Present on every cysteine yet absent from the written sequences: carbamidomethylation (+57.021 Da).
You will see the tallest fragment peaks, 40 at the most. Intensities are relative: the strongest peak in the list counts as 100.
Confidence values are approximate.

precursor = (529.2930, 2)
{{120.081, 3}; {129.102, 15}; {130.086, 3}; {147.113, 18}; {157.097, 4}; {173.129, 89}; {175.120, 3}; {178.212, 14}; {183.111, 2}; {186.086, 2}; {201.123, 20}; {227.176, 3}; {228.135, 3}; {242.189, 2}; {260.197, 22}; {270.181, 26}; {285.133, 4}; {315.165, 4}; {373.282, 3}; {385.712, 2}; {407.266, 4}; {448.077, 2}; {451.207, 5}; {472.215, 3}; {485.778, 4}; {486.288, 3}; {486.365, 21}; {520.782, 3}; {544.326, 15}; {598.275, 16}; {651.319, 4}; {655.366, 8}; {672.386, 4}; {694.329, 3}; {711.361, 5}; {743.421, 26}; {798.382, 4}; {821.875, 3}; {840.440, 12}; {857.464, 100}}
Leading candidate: SLNAQHFLK
Estimated confidence: 99%
Alternative assignments: n/a
Modifications: none
Monoisotopic mass: 1056.5716 Da
Error: -0.2 ppm
Explained intensity: 77%
Stretches of unproven order: none
Labelled peaks:
120.081 F immonium
129.102 y1-H2O
130.086 y1-NH3
147.113 y1
173.129 a2
183.111 b2-H2O
186.086 int(NA)
201.123 b2
228.135 int(LN)
242.189 y2-H2O
260.197 y2
285.133 int(HF)
315.165 b3
407.266 y3
451.207 int(NAQH)
485.778 y8++
520.782 prec-NH3++
544.326 y4
651.319 b6
655.366 y5-NH3
672.386 y5
743.421 y6
798.382 b7
840.440 y7-NH3
857.464 y7

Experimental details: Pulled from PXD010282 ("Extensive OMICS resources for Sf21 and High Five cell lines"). Organisms in this study: Spodoptera frugiperda and Trichoplusia ni. Experimental condition: strain: High Five; material: cells; extract: tryptic peptides, high pH reversed-phase prefractionated; method: MaxQuant Andromeda peak list, HCD FTMS. The proteins were cleaved with trypsin. Note that fragments of known charge are reported as if singly charged.